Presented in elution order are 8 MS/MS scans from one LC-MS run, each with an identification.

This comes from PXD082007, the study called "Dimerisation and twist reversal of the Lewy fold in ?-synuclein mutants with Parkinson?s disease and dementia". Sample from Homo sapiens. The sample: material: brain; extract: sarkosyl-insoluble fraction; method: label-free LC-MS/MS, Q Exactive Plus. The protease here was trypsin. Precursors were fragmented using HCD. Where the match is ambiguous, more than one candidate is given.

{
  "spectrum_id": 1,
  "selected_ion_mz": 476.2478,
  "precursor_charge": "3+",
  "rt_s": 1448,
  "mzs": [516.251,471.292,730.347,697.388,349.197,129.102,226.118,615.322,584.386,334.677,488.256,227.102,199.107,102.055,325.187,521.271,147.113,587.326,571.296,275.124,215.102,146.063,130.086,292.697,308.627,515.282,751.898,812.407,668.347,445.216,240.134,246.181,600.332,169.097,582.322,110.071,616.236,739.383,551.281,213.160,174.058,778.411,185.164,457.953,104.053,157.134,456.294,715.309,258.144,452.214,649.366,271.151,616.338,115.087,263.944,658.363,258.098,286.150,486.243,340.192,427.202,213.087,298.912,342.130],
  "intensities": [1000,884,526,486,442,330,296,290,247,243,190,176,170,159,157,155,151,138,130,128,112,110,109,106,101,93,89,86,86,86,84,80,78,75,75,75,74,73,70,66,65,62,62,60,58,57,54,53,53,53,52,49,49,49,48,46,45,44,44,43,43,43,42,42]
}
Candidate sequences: {"NRSSAVDPEPQVK": "99%"}
Formula: C59H99N19O22
Mass error: +0.3 ppm
Source protein: Heterochromatin protein 1-binding protein 3 (HP1BP3, Q5SSJ5)
Labelled peaks: 102.06 is Imm-E | 129.10 is y1-H2O | 130.09 is y1-NH3 | 147.11 is y1 | 199.11 is int PE-CO | 213.09 is int DP | 215.10 is int VD | 226.12 is int PQ | 227.10 is int PE | 240.13 is int SAV-H2O | 246.18 is y2 | 258.14 is int SAV | 271.15 is b2 | 325.19 is int PQV | 340.19 is y6-H2O^2+ | 342.13 is int DPE | 349.20 is y6^2+ | 427.20 is b4-H2O | 445.22 is b4 | 452.21 is int PEPQ | 471.29 is y4 | 488.26 is a5 | 516.25 is b5 | 551.28 is int PEPQV | 582.32 is y5-H2O | 587.33 is a6 | 600.33 is y5 | 615.32 is b6 | 697.39 is y6 | 730.35 is b7 | 812.41 is y7

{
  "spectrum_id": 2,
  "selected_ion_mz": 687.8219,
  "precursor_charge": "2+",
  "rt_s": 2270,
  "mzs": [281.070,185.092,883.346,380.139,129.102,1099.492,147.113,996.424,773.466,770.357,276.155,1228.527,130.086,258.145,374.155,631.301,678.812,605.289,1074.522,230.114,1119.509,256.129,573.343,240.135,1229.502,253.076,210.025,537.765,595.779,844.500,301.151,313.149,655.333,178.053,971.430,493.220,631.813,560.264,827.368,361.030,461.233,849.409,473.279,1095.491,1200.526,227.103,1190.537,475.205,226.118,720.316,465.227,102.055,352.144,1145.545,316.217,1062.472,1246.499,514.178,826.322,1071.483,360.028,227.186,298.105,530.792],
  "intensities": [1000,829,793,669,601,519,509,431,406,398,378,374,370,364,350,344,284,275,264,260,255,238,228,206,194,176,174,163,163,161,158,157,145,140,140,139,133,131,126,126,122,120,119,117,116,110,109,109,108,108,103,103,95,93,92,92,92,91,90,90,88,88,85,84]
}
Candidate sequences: {"(ac)-AAAGWRDGSGQEK": "99%"}
Formula: C57H87N19O21
Mass error: -2.3 ppm
Source protein: Ras-related protein R-Ras2 (RRAS2, P62070)
Labelled peaks: 102.06 is Imm-E | 129.10 is y1-H2O | 130.09 is y1-NH3 | 147.11 is y1 | 185.09 is b2 | 256.13 is b3 | 258.15 is y2-H2O | 276.16 is y2 | 313.15 is b4 | 352.14 is y7-NH3^2+ | 461.23 is y4 | 560.26 is y10^2+ | 595.78 is y11^2+ | 605.29 is y6 | 631.30 is y12^2+ | 655.33 is b6 | 678.81 is parent-H2O^2+ | 720.32 is y7 | 770.36 is b7 | 827.37 is b8 | 971.43 is b10 | 1099.49 is b11 | 1119.51 is y10 | 1190.54 is y11 | 1228.53 is b12

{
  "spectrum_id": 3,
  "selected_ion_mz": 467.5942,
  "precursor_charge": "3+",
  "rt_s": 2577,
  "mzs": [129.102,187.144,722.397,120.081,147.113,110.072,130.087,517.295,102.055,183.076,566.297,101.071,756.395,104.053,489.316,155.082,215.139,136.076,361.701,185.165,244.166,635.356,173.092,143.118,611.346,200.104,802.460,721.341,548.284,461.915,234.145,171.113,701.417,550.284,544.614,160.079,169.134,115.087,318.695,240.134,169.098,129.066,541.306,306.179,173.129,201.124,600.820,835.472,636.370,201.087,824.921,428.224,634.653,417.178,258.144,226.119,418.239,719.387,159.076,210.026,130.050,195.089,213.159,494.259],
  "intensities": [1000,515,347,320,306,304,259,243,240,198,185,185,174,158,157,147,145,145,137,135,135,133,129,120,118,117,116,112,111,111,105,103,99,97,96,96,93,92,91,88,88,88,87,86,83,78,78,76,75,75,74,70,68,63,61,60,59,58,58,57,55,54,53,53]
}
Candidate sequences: {"(pyro)-QQKPTLSGQRFK": "90%"}
Formula: C62H101N19O18
Mass error: +2.5 ppm
Source protein: eIF5-mimic protein 2 (BZW1, Q7L1Q6)
Labelled peaks: 101.07 is Imm-Q | 120.08 is Imm-F | 129.10 is y1-H2O | 130.09 is y1-NH3 | 147.11 is y1 | 240.13 is int LSG-H2O | 258.14 is int LSG | 361.70 is y6^2+ | 418.24 is y7^2+ | 461.92 is parent-NH3^3+ | 517.30 is y9^2+ | 548.28 is b5-H2O | 566.30 is b5 | 635.36 is y5 | 636.37 is y11-H2O^2+ | 722.40 is y6 | 835.47 is y7

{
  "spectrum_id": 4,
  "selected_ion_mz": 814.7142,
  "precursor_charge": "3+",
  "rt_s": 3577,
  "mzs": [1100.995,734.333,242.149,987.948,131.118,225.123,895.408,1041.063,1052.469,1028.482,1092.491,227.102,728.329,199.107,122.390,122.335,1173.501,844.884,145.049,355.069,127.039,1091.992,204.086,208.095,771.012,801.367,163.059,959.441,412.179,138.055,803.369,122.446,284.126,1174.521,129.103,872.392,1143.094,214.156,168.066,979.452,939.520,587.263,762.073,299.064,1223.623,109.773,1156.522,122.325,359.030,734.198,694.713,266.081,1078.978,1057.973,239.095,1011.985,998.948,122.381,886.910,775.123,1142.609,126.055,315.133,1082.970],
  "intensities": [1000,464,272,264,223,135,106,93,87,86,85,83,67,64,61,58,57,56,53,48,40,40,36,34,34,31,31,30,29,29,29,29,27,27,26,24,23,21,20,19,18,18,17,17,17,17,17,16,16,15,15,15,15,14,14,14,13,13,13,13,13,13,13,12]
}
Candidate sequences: {"LQPEGQTSGSSRADGVSVRTYSC(cam)": "90%"}
Formula: C98H160N32O39S
Mass error: -1.4 ppm
Source protein: Liprin-alpha-3 (PPFIA3, O75145)
Labelled peaks: 199.11 is int PE-CO | 214.16 is a2 | 225.12 is b2-NH3 | 227.10 is int PE | 242.15 is b2 | 266.08 is y2 | 284.13 is int PEG | 412.18 is int QPEG | 734.33 is y21^3+ | 801.37 is y15^2+ | 844.88 is y16^2+ | 872.39 is y7 | 895.41 is y17^2+ | 959.44 is y18^2+ | 987.95 is y19^2+ | 1028.48 is y9 | 1052.47 is y20^2+ | 1091.99 is y21-H2O^2+ | 1092.49 is y21-NH3^2+ | 1101.00 is y21^2+ | 1156.52 is y22-NH3^2+

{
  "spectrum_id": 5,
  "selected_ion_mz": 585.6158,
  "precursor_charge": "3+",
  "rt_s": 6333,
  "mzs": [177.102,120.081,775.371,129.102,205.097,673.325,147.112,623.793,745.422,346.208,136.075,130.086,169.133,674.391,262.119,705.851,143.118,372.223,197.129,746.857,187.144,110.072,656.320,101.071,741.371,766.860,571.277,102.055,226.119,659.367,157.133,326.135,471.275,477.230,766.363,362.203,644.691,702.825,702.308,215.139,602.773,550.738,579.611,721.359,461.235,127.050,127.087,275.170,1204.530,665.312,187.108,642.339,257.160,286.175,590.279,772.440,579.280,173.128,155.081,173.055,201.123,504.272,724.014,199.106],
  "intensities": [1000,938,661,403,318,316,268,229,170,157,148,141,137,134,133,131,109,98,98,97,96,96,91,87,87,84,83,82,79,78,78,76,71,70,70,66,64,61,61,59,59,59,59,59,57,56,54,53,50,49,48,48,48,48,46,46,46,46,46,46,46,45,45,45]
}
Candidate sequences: {"GDTAVLRC(cam)YLEDGASK": "90%"}
Formula: C73H119N21O27S
Mass error: -2.8 ppm
Source protein: Neuronal growth regulator 1 (NEGR1, Q7Z3B1)
Labelled peaks: 102.06 is Imm-E | 129.10 is y1-H2O | 130.09 is y1-NH3 | 136.08 is Imm-Y | 147.11 is y1 | 173.06 is b2 | 362.20 is y4 | 477.23 is y5 | 579.61 is parent-H2O^3+ | 656.32 is y11^2+ | 705.85 is y12^2+ | 741.37 is y13^2+
Looks chimeric with: GFGFVSFERHEDAQK/3 at m/z 585.28, with 205.10 is b2 | 262.12 is b3 | 275.17 is y2 | 346.21 is y3 | 461.24 is y4 | 590.28 is y5

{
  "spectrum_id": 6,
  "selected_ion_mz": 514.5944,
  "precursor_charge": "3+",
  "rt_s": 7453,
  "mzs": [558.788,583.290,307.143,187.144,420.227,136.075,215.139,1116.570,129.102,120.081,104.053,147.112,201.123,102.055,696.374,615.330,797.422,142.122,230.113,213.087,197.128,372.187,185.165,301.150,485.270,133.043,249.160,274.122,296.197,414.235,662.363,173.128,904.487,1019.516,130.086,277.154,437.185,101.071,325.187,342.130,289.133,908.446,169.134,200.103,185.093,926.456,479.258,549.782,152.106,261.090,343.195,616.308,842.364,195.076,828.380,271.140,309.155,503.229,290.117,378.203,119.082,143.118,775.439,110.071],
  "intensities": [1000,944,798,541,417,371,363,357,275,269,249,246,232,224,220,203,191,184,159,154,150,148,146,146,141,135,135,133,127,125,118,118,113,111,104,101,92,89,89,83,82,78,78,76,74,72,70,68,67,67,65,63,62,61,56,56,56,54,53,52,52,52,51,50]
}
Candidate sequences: {"ITQAAMETIYLC(cam)K": "99%"}
Formula: C67H112N16O21S2
Mass error: -1.0 ppm
Source protein: Protein RUFY3 (RUFY3, Q7L099)
Labelled peaks: 101.07 is Imm-Q | 102.06 is Imm-E | 104.05 is Imm-M | 129.10 is y1-H2O | 130.09 is y1-NH3 | 133.04 is Imm-C(cam) | 136.08 is Imm-Y | 147.11 is y1 | 187.14 is a2 | 197.13 is b2-H2O | 200.10 is int QA | 215.14 is b2 | 230.11 is int TQ | 249.16 is int IY-CO | 261.09 is int ME | 271.14 is int QAA | 274.12 is int LC(cam) | 277.15 is int IY | 289.13 is y2-H2O | 290.12 is y2-NH3 | 301.15 is int TQA | 307.14 is y2 | 325.19 is b3-H2O | 343.20 is b3 | 372.19 is int TQAA | 378.20 is int TIY | 414.24 is b4 | 420.23 is y3 | 437.19 is int YLC(cam) | 485.27 is b5 | 583.29 is y4 | 616.31 is b6 | 696.37 is y5 | 797.42 is y6 | 908.45 is y7-H2O | 926.46 is y7

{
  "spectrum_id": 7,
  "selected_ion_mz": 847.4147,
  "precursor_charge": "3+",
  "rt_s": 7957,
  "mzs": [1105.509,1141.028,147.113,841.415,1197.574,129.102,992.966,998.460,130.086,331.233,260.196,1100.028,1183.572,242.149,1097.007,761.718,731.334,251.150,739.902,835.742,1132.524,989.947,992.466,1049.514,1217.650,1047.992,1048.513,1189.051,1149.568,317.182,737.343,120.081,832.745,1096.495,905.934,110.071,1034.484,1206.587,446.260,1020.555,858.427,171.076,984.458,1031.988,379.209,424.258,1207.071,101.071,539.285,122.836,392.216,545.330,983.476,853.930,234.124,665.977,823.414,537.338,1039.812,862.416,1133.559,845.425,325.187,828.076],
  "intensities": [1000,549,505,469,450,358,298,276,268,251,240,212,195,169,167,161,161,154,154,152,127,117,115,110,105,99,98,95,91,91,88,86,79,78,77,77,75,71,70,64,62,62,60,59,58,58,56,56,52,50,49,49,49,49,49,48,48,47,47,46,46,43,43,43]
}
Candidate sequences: {"QESTEYRRQVQSLTC(cam)EVDALK": "90%"}
Formula: C105H174N32O39S
Mass error: -4.5 ppm
Source protein: Vimentin (VIM, P08670)
Labelled peaks: 101.07 is a1 | 129.10 is y1-H2O | 130.09 is y1-NH3 | 147.11 is y1 | 260.20 is y2 | 331.23 is y3 | 446.26 is y4 | 545.33 is y5 | 761.72 is y19^3+ | 841.42 is parent-H2O^3+ | 853.93 is b14^2+ | 989.95 is b16-NH3^2+ | 998.46 is b16^2+ | 1047.99 is b17^2+ | 1096.50 is b18-H2O^2+ | 1105.51 is b18^2+ | 1132.52 is b19-NH3^2+ | 1133.56 is y19-NH3^2+ | 1141.03 is b19^2+ | 1189.05 is b20-NH3^2+ | 1197.57 is b20^2+ | 1206.59 is y20^2+

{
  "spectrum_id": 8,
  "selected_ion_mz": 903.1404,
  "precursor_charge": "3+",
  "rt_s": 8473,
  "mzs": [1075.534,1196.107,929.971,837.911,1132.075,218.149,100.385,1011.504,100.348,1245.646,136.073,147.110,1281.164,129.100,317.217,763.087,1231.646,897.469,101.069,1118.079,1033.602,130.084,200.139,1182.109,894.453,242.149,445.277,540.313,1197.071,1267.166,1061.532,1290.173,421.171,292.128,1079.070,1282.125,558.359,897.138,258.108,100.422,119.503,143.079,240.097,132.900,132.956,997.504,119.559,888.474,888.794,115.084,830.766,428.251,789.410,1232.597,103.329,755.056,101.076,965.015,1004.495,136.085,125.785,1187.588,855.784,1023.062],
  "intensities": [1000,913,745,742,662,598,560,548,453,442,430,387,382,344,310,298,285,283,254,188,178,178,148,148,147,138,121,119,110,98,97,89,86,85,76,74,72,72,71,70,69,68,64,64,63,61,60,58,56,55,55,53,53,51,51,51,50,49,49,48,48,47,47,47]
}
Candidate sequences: {"AAYDIEVNTRRAQADLAYQLQVAK": "99%"}
Formula: C118H191N35O38
Mass error: -3.5 ppm
Source protein: Flotillin-1 (FLOT1, O75955)
Labelled peaks: 136.07 is Imm-Y | 143.08 is b2 | 147.11 is y1 | 200.14 is y2-H2O | 218.15 is y2 | 242.15 is int QL | 292.13 is int YQ | 317.22 is y3 | 421.17 is b4 | 428.25 is y4-NH3 | 445.28 is y4 | 558.36 is y5 | 837.91 is b15^2+ | 855.78 is y22^3+ | 894.45 is b16^2+ | 897.14 is parent-H2O^3+ | 897.47 is parent-NH3^3+ | 929.97 is b17^2+ | 965.02 is y17-NH3^2+ | 1011.50 is b18^2+ | 1023.06 is y18^2+ | 1033.60 is y9 | 1075.53 is b19^2+ | 1079.07 is y19-NH3^2+ | 1132.08 is b20^2+ | 1187.59 is b21-NH3^2+ | 1196.11 is b21^2+ | 1245.65 is b22^2+ | 1281.16 is b23^2+